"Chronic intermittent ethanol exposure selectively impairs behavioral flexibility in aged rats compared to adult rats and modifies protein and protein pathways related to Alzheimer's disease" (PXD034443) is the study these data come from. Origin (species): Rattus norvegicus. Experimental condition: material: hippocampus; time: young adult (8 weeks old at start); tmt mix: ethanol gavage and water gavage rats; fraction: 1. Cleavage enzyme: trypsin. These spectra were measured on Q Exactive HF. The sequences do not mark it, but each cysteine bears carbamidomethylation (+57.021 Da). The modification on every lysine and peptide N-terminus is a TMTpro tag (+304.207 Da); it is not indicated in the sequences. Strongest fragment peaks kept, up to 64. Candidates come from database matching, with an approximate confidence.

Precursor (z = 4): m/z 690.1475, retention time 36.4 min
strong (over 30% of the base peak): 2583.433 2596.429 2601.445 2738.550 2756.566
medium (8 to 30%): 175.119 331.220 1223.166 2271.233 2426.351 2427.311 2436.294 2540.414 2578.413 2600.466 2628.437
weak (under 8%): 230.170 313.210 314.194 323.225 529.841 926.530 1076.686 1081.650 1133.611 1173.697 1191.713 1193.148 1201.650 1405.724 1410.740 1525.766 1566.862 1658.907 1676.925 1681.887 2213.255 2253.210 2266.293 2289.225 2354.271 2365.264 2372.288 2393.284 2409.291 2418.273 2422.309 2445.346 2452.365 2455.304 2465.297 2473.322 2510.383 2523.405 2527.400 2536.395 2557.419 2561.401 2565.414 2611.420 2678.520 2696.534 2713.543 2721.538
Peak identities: y1 175.119 | y2-H2O 313.210 | y2-NH3 314.194 | y2 331.220 | y6-H2O 2+ 529.841 | y6 1076.686 | b5 1081.650 | y7-H2O 1173.697 | y7 1191.713 | b10 1566.862 | y12-H2O 1658.907 | y12 1676.925 | b11 1681.887 | b13 2213.255
Peptide call: GEASKPTTADN(+0.98)KVVDRR (0.85)
PTMs: deamidation on N11
Mass error: +0.2 ppm
Bond coverage: 6 of 16
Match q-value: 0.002
Protein match: Microtubule-associated protein 6 (Map6, Q63560)
Organism: Rattus norvegicus
Measured neutral mass: 2756.561 Da